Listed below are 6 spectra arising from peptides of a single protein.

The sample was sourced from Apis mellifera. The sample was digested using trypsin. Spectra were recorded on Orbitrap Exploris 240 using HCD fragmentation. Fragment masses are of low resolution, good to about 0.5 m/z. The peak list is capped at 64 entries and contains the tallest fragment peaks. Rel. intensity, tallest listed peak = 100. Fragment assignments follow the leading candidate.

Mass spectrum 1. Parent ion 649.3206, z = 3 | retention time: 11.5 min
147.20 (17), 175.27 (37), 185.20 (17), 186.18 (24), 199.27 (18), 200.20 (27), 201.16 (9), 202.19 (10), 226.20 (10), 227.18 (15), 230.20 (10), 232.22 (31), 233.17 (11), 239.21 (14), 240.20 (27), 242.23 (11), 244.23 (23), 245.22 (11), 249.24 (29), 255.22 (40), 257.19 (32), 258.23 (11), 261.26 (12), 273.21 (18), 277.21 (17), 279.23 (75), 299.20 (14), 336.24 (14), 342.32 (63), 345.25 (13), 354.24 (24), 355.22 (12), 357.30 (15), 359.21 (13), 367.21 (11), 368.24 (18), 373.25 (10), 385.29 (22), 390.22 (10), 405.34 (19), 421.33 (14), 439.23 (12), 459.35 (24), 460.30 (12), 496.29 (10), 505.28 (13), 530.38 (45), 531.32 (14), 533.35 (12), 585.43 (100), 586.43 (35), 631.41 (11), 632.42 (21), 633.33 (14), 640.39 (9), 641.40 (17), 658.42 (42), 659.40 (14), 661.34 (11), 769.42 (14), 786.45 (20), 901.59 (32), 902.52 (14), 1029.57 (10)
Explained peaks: 175.27: y1+ +R; 232.22: y2+ +G; 345.25: y3+ +I; 459.35: y4+ +N; 230.20: y4++; 530.38: y5+ +A; 658.42: y6+ +Q; 786.45: y7+ +Q; 901.59: y8+ +D; 1029.57: y9+ +Q; 277.21: b2+ +YL; 405.34: b3+ +Q; 533.35: b4+ +Q; 661.34: b5+ +Q; 640.39: y6-H2O+; 641.40: y6-NH3+; 769.42: y7-NH3+; 249.24: a2+; 531.32: y5+ isotope; 659.40: y6+ isotope; 902.52: y8+ isotope
Candidate sequences:
- YLQQQAGQQDQQANIGR (confidence 99%)

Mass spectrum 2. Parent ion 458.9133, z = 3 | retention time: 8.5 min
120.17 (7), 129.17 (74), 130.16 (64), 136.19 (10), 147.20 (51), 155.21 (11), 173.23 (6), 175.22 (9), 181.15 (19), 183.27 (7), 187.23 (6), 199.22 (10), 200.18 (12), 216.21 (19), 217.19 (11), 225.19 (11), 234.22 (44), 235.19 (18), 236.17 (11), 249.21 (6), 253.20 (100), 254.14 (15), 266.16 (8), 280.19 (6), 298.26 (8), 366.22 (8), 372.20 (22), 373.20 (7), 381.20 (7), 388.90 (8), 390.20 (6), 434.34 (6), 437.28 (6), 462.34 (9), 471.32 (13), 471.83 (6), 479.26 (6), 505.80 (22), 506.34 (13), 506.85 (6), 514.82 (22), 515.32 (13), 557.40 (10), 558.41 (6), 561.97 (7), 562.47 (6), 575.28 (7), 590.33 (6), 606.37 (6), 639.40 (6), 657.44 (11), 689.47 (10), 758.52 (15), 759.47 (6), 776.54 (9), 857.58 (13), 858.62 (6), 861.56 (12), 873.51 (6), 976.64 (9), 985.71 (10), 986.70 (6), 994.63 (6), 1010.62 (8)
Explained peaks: 147.20: y1+ +K; 234.22: y2+ +S; 434.34: y4+ +SI; 857.58: y8+; 985.71: y9+ +Q; 561.97: y10++ +H; 253.20: b2+ +HD; 390.20: b3+ +H; 575.28: b5+ +QG; 366.22: b6++ +R; 471.32: b8++ +PI; 514.82: b9++ +S; 129.17: y1-H2O+; 216.21: y2-H2O+; 372.20: b3-H2O+; 557.40: b5-H2O+; 462.34: b8-H2O++; 1010.62: b9-H2O+; 505.80: b9-H2O++; 225.19: a2+; 373.20: b3-H2O+ isotope; 858.62: y8+ isotope; 986.70: y9+ isotope
Candidate sequences:
- HDHQGRPISISK (confidence 99%)

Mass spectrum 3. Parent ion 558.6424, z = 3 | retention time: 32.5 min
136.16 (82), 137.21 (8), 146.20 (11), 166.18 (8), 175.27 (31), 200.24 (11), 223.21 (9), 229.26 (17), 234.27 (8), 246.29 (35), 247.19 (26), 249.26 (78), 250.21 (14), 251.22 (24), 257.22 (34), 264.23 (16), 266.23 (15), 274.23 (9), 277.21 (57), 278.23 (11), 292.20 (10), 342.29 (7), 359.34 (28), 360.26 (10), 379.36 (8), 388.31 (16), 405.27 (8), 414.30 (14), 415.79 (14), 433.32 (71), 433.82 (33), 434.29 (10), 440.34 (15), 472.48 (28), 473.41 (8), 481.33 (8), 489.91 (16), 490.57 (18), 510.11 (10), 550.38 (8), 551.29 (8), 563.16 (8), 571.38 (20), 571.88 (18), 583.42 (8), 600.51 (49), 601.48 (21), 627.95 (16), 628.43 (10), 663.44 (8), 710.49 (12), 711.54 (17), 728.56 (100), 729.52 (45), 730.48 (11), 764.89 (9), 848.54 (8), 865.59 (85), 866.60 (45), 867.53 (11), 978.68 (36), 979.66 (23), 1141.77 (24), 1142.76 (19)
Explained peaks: 175.27: y1+ +R; 246.29: y2+ +A; 359.34: y3+ +L; 472.48: y4+ +L; 600.51: y5+ +Q; 728.56: y6+ +Q; 865.59: y7+ +H; 433.32: y7++; 978.68: y8+ +L; 489.91: y8++; 1141.77: y9+ +Y; 571.38: y9++; 627.95: y10++ +L; 257.22: b3+ +GAQ; 405.27: b7++; 342.29: y3-NH3+; 583.42: y5-NH3+; 710.49: y6-H2O+; 711.54: y6-NH3+; 848.54: y7-NH3+; 563.16: y9-NH3++; 229.26: a3+ or y2-NH3+; 136.16: Y immonium; 360.26: y3+ isotope; 473.41: y4+ isotope; 601.48: y5+ isotope; 729.52: y6+ isotope; 866.60: y7+ isotope; 979.66: y8+ isotope; 1142.76: y9+ isotope
Candidate sequences:
- GAQYLYLHQQLLAR (confidence 99%)

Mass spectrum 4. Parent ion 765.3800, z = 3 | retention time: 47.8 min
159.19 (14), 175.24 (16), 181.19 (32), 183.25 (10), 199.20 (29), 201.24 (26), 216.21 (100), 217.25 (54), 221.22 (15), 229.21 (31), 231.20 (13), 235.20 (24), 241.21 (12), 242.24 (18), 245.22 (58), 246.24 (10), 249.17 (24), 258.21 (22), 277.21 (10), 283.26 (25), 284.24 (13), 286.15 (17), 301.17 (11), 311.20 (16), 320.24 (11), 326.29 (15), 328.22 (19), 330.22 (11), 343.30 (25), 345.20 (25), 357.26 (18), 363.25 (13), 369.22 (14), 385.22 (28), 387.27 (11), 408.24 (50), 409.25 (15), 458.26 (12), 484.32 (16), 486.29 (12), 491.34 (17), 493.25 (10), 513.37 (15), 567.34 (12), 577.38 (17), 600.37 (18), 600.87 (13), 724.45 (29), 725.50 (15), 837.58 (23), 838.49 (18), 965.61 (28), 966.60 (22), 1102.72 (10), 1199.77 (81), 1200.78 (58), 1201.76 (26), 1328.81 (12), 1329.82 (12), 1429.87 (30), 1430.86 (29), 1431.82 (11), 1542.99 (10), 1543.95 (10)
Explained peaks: 175.24: y1+ +R; 246.24: y2+ +A; 343.30: y3+ +P; 577.38: y5+ +SF; 724.45: y6+ +F; 837.58: y7+ +I; 965.61: y8+ +Q; 1102.72: y9+ +H; 1199.77: y10+ +P; 600.37: y10++; 1328.81: y11+ +E; 1429.87: y12+ +T; 1542.99: y13+ +I; 216.21: b2+ +SQ; 345.20: b3+ +E; 1329.82: b11+; 229.21: y2-NH3+; 326.29: y3-NH3+; 199.20: b2-NH3+; 328.22: b3-NH3+; 725.50: y6+ isotope; 1200.78: y10+ isotope; 1430.86: y12+ isotope; 1543.95: y13+ isotope
Candidate sequences:
- SQEPFYITEPHQIFSFPAR (confidence 99%)

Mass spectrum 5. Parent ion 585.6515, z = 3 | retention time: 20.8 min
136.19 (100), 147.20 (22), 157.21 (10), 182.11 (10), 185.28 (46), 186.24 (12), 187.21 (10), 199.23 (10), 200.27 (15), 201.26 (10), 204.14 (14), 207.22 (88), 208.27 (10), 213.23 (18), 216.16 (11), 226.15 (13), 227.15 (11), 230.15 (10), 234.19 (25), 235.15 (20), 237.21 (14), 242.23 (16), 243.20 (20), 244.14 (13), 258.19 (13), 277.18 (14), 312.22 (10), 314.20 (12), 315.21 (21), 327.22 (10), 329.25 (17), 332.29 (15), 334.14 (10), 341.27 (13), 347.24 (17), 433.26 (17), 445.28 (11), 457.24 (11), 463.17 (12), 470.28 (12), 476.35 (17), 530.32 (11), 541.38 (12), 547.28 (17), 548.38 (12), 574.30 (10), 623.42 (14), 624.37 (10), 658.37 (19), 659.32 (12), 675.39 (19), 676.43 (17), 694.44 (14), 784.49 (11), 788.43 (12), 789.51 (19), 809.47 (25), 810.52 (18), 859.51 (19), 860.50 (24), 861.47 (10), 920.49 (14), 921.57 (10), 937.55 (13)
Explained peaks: 147.20: y1+ +K; 204.14: y2+ +G; 332.29: y3+ +Q; 433.26: y4+ +T; 547.28: y5+ +N; 675.39: y6+ +Q; 788.43: y7+ +I; 859.51: y8+ +A; 213.23: b2+ +VI; 341.27: b3+ +Q; 470.28: b4+ +E; 541.38: b5+ +A; 314.20: y3-H2O+; 315.21: y3-NH3+; 530.32: y5-NH3+; 658.37: y6-NH3+; 185.28: a2+
Candidate sequences:
- VIQEAQNIAIQNTQGK (confidence 99%)

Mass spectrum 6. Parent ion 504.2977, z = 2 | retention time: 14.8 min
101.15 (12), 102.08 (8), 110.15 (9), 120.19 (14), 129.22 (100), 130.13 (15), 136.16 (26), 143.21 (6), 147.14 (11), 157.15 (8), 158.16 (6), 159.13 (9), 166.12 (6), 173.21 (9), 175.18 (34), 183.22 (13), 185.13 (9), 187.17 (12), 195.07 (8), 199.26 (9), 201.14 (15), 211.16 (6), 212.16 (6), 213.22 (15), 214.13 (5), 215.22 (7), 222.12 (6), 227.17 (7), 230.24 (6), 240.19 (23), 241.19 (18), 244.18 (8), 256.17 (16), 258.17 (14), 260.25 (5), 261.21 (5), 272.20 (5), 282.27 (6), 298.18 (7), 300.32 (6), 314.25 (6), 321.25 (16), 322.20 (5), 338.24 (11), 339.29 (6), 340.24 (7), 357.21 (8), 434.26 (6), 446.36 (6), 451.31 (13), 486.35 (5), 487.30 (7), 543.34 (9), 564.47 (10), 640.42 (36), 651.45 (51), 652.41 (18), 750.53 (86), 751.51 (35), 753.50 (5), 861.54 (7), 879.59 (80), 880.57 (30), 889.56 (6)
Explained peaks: 175.18: y1+ +R; 338.24: y2+ +Y; 451.31: y3+ +L; 564.47: y4+ +L; 651.45: y5+ +S; 750.53: y6+ +V; 879.59: y7+ +E; 258.17: b2+ +KE; 357.21: b3+ +V; 157.15: y1-H2O+; 321.25: y2-NH3+; 434.26: y3-NH3+; 861.54: y7-H2O+; 240.19: b2-H2O+; 340.24: b3-NH3+; 101.15: a1+; 230.24: a2+; 136.16: Y immonium; 751.51: y6+ isotope; 880.57: y7+ isotope
Candidate sequences:
- KEVSLLYR (confidence 99%)

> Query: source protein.
Hexamerin 110 (Hex110, A0A7M6UMR7).

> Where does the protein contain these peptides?
KEVSLLYR (102-109), VIQEAQNIAIQNTQGK (171-186), YLQQQAGQQDQQANIGR (256-272), GAQYLYLHQQLLAR (273-286), HDHQGRPISISK (543-554), SQEPFYITEPHQIFSFPAR (606-624).

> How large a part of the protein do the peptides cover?
86 of 1010 residues; coverage 9%.